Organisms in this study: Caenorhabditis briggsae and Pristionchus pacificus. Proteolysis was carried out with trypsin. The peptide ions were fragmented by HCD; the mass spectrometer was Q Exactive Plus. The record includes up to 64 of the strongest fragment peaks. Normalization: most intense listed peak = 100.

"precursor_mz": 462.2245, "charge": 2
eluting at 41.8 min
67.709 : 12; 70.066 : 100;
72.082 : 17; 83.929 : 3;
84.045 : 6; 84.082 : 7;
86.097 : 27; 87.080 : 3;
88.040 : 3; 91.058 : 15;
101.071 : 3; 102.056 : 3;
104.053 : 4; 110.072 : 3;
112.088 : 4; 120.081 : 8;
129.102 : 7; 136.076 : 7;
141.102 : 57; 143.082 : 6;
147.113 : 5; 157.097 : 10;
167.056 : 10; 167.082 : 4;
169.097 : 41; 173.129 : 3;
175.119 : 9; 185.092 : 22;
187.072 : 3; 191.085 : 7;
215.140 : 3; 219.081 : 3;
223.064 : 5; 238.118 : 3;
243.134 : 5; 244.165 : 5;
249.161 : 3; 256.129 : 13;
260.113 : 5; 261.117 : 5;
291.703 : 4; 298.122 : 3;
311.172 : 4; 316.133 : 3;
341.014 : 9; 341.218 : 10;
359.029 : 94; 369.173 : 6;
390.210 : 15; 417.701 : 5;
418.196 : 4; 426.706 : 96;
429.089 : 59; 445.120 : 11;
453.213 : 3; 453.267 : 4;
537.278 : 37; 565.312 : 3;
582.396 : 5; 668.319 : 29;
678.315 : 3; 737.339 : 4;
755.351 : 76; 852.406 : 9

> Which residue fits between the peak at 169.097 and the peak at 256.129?
The match is serine (S): gap 87.032, residue mass 87.032.

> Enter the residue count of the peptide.
8 amino acid residues.

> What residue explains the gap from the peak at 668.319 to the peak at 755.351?
The gap comes to 87.032. The residue that fits is serine (S), residue mass 87.032.

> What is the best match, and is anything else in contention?
APSMFTNR - 99%

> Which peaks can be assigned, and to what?
70.07 = imm. P, 104.05 = imm. M, 112.09 = imm. R-NH3, 120.08 = imm. F, 141.10 = a2+, 157.10 = internal PS-CO, 167.08 = internal PS-H2O, 169.10 = b2+, 175.12 = y1+, 185.09 = internal PS, 191.09 = internal SM-CO, 219.08 = internal SM, 238.12 = b3-H2O+, 256.13 = b3+, 298.12 = internal PSM-H2O, 316.13 = internal PSM, 369.17 = y6-H2O++, 390.21 = y3+, 417.70 = y7-H2O++, 418.20 = y7-NH3++, 426.71 = y7++, 537.28 = y4+, 668.32 = y5+, 737.34 = y6-H2O+, 755.35 = y6+, 852.41 = y7+

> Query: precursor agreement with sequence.
The computed m/z is 462.2238; the error is therefore +1.5 ppm.

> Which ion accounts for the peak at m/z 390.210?
m/z 390.210 is identified as y3+, representing the last 3 residues (TNR), charge 1+.

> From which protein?
Small ribosomal subunit protein eS1 (WBGene00108450, A0A454XKL7, Pristionchus pacificus), residues 32 to 39 (shared; other genes: 1).

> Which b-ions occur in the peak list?
b2 and b3.